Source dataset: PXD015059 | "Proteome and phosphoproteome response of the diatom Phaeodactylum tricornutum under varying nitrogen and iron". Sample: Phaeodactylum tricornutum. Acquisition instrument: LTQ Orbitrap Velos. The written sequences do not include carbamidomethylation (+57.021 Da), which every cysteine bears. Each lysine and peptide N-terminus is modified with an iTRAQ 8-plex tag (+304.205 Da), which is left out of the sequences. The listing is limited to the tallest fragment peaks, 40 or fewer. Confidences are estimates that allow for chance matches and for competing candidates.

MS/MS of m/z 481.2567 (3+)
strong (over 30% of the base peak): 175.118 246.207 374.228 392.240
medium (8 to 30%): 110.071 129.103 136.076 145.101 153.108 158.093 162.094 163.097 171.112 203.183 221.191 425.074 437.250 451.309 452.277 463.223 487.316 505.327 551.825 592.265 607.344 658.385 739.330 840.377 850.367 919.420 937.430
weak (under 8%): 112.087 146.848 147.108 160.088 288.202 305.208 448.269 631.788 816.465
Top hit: SIPTFENSSR (almost certain, 99%)
Mods: only the fixed ones; Molecular formula: C55[13C]7H100N17[15N]O21; Share of listed intensity explained: 36%
Annotation: imm. R-NH3 112.087; y1-NH3 158.093; y1 175.118; whole tag 305.208; b1 392.240; y4 463.223; b2-H2O 487.316; b2 505.327; y5 592.265; y6 739.330; y7 840.377; y8-H2O 919.420; y8 937.430